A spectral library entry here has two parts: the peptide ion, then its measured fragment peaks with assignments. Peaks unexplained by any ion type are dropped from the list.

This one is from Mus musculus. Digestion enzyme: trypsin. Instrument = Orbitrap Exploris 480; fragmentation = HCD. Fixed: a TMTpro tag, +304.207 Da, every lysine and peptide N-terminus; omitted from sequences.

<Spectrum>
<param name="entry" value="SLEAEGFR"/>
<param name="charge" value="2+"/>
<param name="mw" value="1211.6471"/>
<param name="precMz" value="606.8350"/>
<mz_array>102.056 112.088 120.081 158.093 175.119 177.103 201.088 205.098 243.134 258.109 305.161 362.183 379.210 392.247 491.226 505.332 579.290 634.375 705.413 821.419 834.456 891.478</mz_array>
<intensity_array>13 16 54 39 99 22 11 10 12 11 18 19 100 20 10 17 68 45 23 13 12 16</intensity_array>
<assignment>"imm. E" "imm. R-NH3" "imm. F" "y1-NH3+" "y1+" "internal GF-CO" "internal EA" "internal GF" "internal LE" "internal AEG" "y2-NH3+" "y3-NH3+" "y3+" "b1+" "y4-NH3+" "b2+" "y5+" "b3+" "b4+" "y7+" "b5+" "b6+"</assignment>
</Spectrum>
Confidence: 99%

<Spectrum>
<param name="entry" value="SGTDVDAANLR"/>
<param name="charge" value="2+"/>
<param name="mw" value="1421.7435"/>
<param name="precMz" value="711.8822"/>
<mz_array>112.087 158.093 175.119 215.103 257.125 271.177 288.203 305.214 385.220 392.247 473.284 527.294 544.321 642.322 659.349 665.344 758.417 764.413 873.444 879.440 950.477 1021.516 1031.514</mz_array>
<intensity_array>3 7 33 3 5 5 5 6 8 6 5 4 100 3 5 24 36 4 3 18 5 3 5</intensity_array>
<assignment>"imm. R-NH3" "y1-NH3+" "y1+" "internal DV" "internal AAN" "y2-NH3+" "y2+" "tag ion" "y3-NH3+" "b1+" "y4+" "y5-NH3+" "y5+" "y6-NH3+" "y6+" "b4+" "y7+" "b5+" "y8+" "b6+" "b7+" "b8+" "y10+"</assignment>
</Spectrum>
Confidence: 99%

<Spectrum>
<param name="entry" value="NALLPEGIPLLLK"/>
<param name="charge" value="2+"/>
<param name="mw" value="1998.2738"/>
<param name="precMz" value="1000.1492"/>
<mz_array>183.149 211.144 227.103 284.124 305.214 324.228 391.263 397.208 419.257 437.313 451.320 462.300 490.295 564.405 575.385 603.380 607.346 677.490 688.470 716.464 887.627 942.561 1057.732 1112.666 1283.828</mz_array>
<intensity_array>5 13 5 14 11 13 3 12 28 4 39 14 59 23 20 100 4 18 12 85 64 5 3 10 13</intensity_array>
<assignment>"internal LP-CO" "internal LP" "internal PE" "internal PEG" "tag ion" "internal LLP" "a1+" "internal LPEG" "b1+" "internal IPLL" "y1+" "a2+" "b2+" "y2+" "a3+" "b3+" "internal PEGIPL" "y3+" "a4+" "b4+" "y5+" "b6+" "y7+" "b8+" "y9+"</assignment>
</Spectrum>
Confidence: 99%

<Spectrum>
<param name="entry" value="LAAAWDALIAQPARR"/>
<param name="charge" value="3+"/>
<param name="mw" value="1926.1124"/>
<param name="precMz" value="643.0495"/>
<mz_array>112.088 159.092 175.120 302.114 305.215 373.152 390.304 418.299 482.285 489.337 498.311 560.375 610.343 631.412 681.382 698.408 794.467 811.494 907.551 932.520 978.589 995.615 1003.557 1093.615</mz_array>
<intensity_array>12 65 73 25 24 18 12 35 27 27 47 56 10 100 37 25 20 13 10 28 14 20 30 13</intensity_array>
<assignment>"imm. R-NH3" "imm. W" "y1+" "internal WD" "tag ion" "internal AWD" "a1+" "b1+" "y4-NH3+" "b2+" "y9++" "b3+" "y5-NH3+" "b4+" "y6-NH3+" "y6+" "y7-NH3+" "y7+" "y8-NH3+" "b6+" "y9-NH3+" "y9+" "b7+" "y10-NH3+"</assignment>
</Spectrum>
Confidence: 99%

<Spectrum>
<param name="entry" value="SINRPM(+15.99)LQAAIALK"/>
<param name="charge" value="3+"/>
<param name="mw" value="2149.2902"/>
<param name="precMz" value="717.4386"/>
<mz_array>305.215 392.247 451.321 505.335 564.405 635.443 696.107 701.895 748.527 819.572</mz_array>
<intensity_array>34 23 100 19 46 63 88 27 20 21</intensity_array>
<assignment>"tag ion" "b1+" "y1+" "b2+" "y2+" "y3+" "precursor-CH4SO+++" "b10++" "y4+" "y5+"</assignment>
</Spectrum>
Confidence: 99%